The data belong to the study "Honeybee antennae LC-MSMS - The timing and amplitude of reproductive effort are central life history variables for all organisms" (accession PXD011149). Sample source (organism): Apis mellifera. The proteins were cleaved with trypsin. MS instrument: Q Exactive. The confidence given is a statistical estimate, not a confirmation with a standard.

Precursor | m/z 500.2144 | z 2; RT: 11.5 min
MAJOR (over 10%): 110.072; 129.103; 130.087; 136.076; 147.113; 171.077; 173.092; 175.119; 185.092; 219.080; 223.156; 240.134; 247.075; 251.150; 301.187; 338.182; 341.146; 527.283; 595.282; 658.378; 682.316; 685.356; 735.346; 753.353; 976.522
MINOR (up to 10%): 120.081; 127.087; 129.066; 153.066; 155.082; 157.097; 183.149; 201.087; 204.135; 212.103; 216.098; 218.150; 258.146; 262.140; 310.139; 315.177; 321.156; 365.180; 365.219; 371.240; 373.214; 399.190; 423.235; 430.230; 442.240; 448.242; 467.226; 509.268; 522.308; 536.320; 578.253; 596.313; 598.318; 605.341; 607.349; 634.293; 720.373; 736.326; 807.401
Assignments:
- y1, 175.119
- y2, 338.182
- y3, 467.226
- y4, 595.282
- y5, 682.316
- y6, 753.353
- b2, 247.075
- y2-NH3, 321.156
- y4-NH3, 578.253
- y6-H2O, 735.346
- y6-NH3, 736.326
- a2, 219.080
- immonium Y, 136.076
Peptide matches:
* DMASQEYR (prob. 0.99)
Formula: C40H62N12O16S; Theoretical neutral mass: 998.4127 Da; Cleavages seen: 6 of 7; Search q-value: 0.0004; Protein's organism: Apis mellifera; Residues whose order the peaks leave open: D1-M2
Probably co-isolated: EALSAPPDAK, 2+, precursor 499.76. Ions: y1 147.113, b2 201.087, y2 218.150, y4 430.230, y5 527.283, y6 598.318, y7 685.356